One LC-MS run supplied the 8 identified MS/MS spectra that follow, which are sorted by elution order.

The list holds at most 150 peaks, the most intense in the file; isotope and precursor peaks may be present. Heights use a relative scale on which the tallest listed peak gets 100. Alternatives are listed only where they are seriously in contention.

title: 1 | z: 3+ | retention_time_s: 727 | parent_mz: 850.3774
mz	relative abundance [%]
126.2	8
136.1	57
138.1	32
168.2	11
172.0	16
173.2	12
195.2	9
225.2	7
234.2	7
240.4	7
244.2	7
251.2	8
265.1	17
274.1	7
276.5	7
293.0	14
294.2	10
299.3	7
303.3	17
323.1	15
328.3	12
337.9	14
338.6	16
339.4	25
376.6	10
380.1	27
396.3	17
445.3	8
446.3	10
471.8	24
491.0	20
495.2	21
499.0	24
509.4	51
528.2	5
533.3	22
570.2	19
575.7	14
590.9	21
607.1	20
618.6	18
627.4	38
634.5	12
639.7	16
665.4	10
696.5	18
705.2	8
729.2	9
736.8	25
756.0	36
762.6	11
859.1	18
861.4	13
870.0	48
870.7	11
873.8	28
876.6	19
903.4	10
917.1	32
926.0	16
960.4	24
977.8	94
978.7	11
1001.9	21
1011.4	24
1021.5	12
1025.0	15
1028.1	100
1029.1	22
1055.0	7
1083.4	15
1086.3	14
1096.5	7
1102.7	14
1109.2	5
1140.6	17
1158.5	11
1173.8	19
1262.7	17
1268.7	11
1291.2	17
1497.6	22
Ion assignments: 136.1 is Imm-Y | 244.2 is y2-H2O | 328.3 is y5²⁺ | 491.0 is y8²⁺ | 495.2 is b4 | 590.9 is y10²⁺ | 634.5 is y11²⁺ | 756.0 is y13²⁺ | 870.0 is y15²⁺ | 977.8 is y17²⁺ | 1011.4 is a9 | 1021.5 is b9-H2O | 1028.1 is y18²⁺
Peptide call: DSYETSQLDDQSAETHSHKQSR (99%)
Calculated mass: 2548.1062 Da | Error: +1.6 ppm | Cleavages seen: 8 of 21 | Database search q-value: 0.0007

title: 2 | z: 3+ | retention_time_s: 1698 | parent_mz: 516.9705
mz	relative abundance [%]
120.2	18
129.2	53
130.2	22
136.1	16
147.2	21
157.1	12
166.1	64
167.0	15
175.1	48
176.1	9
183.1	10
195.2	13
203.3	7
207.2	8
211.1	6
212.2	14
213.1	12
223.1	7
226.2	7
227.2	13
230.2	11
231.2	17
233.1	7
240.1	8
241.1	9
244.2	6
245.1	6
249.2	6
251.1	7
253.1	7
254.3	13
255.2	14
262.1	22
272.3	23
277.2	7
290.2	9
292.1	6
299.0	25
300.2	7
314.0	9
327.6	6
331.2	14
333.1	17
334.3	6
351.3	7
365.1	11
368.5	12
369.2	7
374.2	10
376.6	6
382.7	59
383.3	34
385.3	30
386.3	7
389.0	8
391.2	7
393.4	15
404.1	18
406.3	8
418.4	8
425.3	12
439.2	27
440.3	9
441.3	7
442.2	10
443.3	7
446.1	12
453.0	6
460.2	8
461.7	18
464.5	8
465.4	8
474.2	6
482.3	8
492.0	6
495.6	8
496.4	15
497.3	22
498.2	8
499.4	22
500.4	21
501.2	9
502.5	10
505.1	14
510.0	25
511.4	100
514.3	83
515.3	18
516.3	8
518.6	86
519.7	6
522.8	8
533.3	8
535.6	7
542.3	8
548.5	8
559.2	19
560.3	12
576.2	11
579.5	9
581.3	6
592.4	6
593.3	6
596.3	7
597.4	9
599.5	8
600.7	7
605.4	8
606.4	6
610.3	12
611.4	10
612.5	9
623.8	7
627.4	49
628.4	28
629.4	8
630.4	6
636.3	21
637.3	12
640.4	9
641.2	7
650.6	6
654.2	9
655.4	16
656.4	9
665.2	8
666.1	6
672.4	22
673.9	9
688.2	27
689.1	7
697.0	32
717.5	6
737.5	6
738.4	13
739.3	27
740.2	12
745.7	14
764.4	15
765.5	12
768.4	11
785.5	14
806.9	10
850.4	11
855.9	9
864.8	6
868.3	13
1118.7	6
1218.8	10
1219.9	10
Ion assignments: 129.2 is a1 | 166.1 is y2²⁺ | 175.1 is y1 | 253.1 is b2-NH3 | 331.2 is y2 | 382.7 is b6²⁺ | 393.4 is y6²⁺ | 439.2 is b7²⁺ | 442.2 is y3-H2O | 460.2 is y3 | 511.4 is parent-H2O³⁺ | 514.3 is b4 | 515.3 is b4 iso1 | 559.2 is y4 | 610.3 is b5-NH3 or b10²⁺ | 627.4 is b5 | 640.4 is y10²⁺ | 655.4 is y5-NH3 | 656.4 is y5-NH3 iso1 | 672.4 is y5 | 688.2 is b11²⁺ or y11-H2O²⁺ | 697.0 is y11²⁺ | 764.4 is b6 | 785.5 is y6 | 1218.8 is b10
Peptide call: RIEDIHLLVERR (99%)
Calculated mass: 1547.8896 Da | Error: +0.0 ppm | Cleavages seen: 10 of 11 | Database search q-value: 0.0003

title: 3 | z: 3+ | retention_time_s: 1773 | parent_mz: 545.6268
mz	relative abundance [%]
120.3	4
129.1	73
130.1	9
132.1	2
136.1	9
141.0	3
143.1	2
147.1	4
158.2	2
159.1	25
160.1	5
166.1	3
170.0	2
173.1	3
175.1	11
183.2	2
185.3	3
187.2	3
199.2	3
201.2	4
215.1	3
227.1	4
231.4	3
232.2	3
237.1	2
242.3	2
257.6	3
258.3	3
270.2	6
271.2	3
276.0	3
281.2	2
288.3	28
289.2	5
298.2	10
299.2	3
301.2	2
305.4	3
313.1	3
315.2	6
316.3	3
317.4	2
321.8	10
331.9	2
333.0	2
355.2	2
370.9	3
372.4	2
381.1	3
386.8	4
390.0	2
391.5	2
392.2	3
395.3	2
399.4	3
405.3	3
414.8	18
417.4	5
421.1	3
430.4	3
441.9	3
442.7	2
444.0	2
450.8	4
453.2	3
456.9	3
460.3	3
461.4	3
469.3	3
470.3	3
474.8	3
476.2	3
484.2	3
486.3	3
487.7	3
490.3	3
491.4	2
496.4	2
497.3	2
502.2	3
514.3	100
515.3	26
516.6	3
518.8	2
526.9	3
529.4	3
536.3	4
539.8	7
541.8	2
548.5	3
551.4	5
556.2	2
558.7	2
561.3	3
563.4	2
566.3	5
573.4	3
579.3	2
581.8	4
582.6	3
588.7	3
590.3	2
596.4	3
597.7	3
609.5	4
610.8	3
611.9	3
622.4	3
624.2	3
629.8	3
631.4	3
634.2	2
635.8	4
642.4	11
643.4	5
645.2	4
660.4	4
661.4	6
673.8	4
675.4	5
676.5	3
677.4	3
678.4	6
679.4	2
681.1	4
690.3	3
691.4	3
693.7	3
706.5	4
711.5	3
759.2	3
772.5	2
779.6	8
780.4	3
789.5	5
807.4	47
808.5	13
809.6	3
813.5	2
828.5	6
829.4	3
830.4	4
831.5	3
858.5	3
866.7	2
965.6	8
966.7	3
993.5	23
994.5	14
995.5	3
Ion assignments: 136.1 is Imm-Y | 159.1 is Imm-W | 175.1 is y1 | 288.3 is y2 | 321.8 is y5²⁺ | 414.8 is y6²⁺ | 417.4 is y3 | 514.3 is y4 | 515.3 is y4 iso1 | 642.4 is y5 | 643.4 is y5 iso1 | 678.4 is b6 | 679.4 is b6 iso1 | 807.4 is b7 | 808.5 is b7 iso1 | 828.5 is y6 | 829.4 is y6 iso1 | 993.5 is b8 | 994.5 is b8 iso1
Peptide call: YRALSSEWKPEIR (99%)
Calculated mass: 1633.8576 Da | Error: +0.6 ppm | Cleavages seen: 7 of 12 | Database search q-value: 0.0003

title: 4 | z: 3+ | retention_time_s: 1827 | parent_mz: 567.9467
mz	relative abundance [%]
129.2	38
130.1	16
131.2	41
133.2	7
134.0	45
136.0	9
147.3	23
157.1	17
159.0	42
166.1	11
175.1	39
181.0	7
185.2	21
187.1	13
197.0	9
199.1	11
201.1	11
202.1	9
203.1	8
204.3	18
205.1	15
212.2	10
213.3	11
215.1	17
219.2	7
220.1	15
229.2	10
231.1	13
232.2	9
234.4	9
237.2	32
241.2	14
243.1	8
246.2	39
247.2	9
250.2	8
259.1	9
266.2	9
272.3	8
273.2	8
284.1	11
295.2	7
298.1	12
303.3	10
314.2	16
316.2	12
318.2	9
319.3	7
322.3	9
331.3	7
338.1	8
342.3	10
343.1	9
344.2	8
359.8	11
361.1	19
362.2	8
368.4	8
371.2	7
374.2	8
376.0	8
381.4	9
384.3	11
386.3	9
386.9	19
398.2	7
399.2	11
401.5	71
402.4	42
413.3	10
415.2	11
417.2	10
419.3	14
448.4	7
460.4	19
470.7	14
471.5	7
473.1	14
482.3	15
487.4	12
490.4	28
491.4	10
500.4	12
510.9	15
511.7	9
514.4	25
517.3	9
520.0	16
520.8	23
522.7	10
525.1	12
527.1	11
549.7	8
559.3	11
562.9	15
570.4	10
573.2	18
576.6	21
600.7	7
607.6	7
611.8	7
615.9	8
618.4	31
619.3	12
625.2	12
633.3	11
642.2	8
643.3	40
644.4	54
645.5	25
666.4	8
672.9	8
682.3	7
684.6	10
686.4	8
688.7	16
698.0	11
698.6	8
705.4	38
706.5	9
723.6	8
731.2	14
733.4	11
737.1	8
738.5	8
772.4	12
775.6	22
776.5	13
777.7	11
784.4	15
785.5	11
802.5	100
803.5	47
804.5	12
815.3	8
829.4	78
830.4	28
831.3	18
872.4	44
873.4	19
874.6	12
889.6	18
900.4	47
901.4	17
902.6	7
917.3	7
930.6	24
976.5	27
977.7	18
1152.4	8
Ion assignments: 129.2 is a1 | 157.1 is y1-H2O | 175.1 is y1 | 272.3 is b2 | 322.3 is b5²⁺ | 386.9 is b6²⁺ | 415.2 is b7²⁺ | 419.3 is y3 | 490.4 is y4 or b9-H2O²⁺ | 514.4 is b4 | 618.4 is y5 | 619.3 is y5 iso1 | 643.3 is b5 | 705.4 is y6 | 706.5 is y6 iso1 | 772.4 is b6 | 802.5 is y7 | 803.5 is y7 iso1 | 829.4 is b7 | 830.4 is b7 iso1 | 900.4 is b8 | 901.4 is b8 iso1 | 930.6 is y9
Peptide call: RDELEEGAPSQAMLR (99%)
Calculated mass: 1700.8152 Da | Error: +1.8 ppm | Cleavages seen: 10 of 14 | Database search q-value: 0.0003

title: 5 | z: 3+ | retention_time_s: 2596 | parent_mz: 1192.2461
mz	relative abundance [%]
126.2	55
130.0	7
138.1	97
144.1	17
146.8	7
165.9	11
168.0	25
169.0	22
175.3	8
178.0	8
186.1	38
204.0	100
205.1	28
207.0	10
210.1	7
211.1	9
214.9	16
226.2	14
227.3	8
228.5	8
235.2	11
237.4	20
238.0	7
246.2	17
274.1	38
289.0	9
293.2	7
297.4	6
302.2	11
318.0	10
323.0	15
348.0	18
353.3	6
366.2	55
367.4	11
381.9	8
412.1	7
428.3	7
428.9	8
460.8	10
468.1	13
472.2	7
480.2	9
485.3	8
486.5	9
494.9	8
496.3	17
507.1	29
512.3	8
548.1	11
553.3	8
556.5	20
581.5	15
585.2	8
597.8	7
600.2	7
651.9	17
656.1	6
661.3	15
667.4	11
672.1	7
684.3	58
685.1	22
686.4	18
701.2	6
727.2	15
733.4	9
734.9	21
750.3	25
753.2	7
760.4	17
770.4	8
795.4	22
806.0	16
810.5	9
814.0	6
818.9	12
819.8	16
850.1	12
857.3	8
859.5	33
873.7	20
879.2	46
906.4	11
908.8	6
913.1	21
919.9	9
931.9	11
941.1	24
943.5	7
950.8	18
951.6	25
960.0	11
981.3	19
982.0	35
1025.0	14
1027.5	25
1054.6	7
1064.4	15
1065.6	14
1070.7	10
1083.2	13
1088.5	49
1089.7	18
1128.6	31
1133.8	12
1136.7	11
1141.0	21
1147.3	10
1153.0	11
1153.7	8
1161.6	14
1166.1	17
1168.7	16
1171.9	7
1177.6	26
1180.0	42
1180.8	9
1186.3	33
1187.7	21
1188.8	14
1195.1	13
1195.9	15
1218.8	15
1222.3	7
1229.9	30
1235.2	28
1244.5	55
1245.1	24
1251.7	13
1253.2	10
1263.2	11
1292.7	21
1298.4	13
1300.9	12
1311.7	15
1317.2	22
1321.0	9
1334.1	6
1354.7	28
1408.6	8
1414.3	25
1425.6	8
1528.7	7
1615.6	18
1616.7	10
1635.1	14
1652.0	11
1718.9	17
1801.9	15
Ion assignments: 496.3 is y10²⁺ | 733.4 is b7-NH3 | 750.3 is b7 | 760.4 is y7 | 857.3 is y16²⁺ | 981.3 is b18²⁺ | 1025.0 is y19²⁺ | 1088.5 is y11 | 1168.7 is b11 | 1180.0 is b21²⁺ | 1186.3 is parent-H2O³⁺ | 1244.5 is b22²⁺ | 1292.7 is b23²⁺ | 1321.0 is b24²⁺ | 1354.7 is y13
Peptide call: GHVGQDRVDFGQTEPHTVLFHEPGSSSVWVGGR (90%)
Calculated mass: 3573.7138 Da | Error: +0.8 ppm | Cleavages seen: 11 of 32 | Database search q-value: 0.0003

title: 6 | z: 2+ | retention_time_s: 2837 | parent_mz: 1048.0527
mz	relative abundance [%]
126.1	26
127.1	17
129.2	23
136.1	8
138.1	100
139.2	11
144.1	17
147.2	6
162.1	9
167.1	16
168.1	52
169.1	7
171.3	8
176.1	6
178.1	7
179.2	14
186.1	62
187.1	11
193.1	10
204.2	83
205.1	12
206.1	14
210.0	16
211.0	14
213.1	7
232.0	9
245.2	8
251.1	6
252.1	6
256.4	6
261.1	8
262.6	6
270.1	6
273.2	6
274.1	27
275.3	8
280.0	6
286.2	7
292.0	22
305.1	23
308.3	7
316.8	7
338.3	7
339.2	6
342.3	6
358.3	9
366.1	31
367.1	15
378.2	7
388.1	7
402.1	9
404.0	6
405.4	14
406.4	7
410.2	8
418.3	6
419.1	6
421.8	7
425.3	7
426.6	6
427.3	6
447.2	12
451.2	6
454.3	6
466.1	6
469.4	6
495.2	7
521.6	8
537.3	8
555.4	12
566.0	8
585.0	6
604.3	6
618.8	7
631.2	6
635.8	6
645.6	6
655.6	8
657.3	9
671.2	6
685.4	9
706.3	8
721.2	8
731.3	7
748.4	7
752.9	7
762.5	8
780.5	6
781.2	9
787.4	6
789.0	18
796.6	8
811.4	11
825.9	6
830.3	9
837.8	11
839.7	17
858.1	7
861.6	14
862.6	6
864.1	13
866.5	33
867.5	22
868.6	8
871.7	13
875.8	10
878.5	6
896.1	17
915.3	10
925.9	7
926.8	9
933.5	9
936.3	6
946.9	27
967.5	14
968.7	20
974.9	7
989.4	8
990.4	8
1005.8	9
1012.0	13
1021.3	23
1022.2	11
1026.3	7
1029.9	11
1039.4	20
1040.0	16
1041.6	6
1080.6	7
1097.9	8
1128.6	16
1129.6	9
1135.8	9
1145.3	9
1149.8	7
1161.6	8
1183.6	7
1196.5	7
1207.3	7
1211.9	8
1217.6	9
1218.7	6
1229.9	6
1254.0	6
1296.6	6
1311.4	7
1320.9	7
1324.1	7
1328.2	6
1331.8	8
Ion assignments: 136.1 is Imm-Y | 147.2 is y1 | 186.1 is y2-H2O | 204.2 is y2 | 245.2 is b2 | 305.1 is y3 | 418.3 is y4 | 555.4 is y5 | 748.4 is b6-NH3 | 866.5 is y8 | 867.5 is y8 iso1 | 878.5 is b7 | 967.5 is y9 | 1039.4 is parent-H2O²⁺ | 1080.6 is y10 | 1128.6 is b9 | 1129.6 is b9 iso1 | 1217.6 is y11 | 1218.7 is y11 iso1
Peptide call: MLYQNDLHLTPTLHLTGK (99%)
Calculated mass: 2094.0932 Da | Error: -1.1 ppm | Cleavages seen: 10 of 17 | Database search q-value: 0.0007

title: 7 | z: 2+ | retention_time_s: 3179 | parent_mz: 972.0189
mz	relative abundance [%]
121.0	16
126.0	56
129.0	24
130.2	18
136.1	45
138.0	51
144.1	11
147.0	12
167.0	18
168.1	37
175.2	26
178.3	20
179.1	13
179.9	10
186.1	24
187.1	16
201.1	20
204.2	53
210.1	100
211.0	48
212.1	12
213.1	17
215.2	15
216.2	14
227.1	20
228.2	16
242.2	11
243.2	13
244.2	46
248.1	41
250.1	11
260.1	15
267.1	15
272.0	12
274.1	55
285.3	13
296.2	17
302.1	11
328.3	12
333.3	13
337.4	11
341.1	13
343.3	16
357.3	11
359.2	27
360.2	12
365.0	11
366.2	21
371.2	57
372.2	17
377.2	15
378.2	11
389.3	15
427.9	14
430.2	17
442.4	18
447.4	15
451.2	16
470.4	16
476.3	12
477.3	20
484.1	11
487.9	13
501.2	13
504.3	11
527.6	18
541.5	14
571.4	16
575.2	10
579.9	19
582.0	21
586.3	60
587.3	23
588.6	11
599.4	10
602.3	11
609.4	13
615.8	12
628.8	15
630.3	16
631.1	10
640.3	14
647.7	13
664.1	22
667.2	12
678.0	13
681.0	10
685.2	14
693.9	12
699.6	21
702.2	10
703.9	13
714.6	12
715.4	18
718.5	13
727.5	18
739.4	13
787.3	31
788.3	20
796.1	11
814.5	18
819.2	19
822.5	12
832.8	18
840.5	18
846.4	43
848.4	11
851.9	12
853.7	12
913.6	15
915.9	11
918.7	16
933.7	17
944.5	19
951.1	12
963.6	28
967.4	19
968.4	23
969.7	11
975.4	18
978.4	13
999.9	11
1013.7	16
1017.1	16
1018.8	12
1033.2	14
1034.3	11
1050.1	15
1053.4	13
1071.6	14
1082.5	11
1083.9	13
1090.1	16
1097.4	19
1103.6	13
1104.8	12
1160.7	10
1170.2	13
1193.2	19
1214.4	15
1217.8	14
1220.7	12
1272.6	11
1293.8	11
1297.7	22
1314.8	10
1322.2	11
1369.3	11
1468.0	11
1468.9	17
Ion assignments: 129.0 is b2 | 147.0 is y1 | 242.2 is b3 | 248.1 is y2 | 359.2 is y3-H2O | 371.2 is b4 | 372.2 is b4 iso1 | 377.2 is y3 | 476.3 is y4 | 787.3 is y14²⁺ | 840.5 is b8 | 846.4 is y8 | 975.4 is y9 | 1103.6 is y10 | 1297.7 is b12
Peptide call: AGIEVQEIKEAEAVVETK (99%)
Calculated mass: 1942.0259 Da | Error: -1.4 ppm | Cleavages seen: 11 of 17 | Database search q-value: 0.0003

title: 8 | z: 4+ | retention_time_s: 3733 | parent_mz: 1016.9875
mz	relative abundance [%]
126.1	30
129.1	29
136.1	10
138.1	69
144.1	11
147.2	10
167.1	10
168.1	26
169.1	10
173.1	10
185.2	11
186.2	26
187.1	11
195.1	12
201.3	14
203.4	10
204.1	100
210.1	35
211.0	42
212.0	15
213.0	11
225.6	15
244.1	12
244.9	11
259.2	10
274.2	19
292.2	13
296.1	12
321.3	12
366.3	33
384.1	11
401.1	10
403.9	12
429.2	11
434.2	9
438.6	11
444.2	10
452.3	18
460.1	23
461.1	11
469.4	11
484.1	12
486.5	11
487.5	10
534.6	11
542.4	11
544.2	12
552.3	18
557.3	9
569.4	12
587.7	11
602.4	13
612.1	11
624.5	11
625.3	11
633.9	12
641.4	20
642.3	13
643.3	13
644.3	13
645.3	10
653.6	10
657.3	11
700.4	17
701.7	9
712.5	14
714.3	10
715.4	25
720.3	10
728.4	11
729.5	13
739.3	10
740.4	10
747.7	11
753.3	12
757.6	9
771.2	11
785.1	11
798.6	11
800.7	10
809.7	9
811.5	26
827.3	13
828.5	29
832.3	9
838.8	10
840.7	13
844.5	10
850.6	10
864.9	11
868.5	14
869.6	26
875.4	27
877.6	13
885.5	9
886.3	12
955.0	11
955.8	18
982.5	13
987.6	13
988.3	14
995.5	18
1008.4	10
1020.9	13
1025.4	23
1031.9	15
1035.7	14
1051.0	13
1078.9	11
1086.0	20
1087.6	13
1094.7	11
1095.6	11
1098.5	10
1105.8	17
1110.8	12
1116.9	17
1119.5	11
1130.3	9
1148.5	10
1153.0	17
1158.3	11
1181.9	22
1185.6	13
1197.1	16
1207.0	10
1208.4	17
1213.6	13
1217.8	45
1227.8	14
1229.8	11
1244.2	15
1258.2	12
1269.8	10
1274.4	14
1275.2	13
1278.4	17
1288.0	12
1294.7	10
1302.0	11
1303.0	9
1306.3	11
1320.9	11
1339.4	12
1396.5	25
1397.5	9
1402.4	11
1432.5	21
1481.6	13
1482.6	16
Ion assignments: 147.2 is y1 | 204.1 is y2 | 429.2 is b5 or y4-H2O | 569.4 is b7-H2O | 641.4 is y6 | 700.4 is b8-H2O | 869.6 is y8 | 1274.4 is y23²⁺ | 1396.5 is y25²⁺
Peptide call: VSNGAGTMSVSLVADENPFAQGALKSEDC(+57.02)FILDHGKDGK (90%)
Calculated mass: 4063.9255 Da | Error: -1.1 ppm | Cleavages seen: 6 of 38 | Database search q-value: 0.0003

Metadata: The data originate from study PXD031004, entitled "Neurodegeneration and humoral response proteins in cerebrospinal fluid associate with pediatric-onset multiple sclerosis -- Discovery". Biological source: Homo sapiens. Sample conditions: material: cerebrospinal fluid; time: first demyelinating attack. The protease used was trypsin. Data acquired on Orbitrap Fusion. The fragment scans are low resolution (about ±0.5 m/z).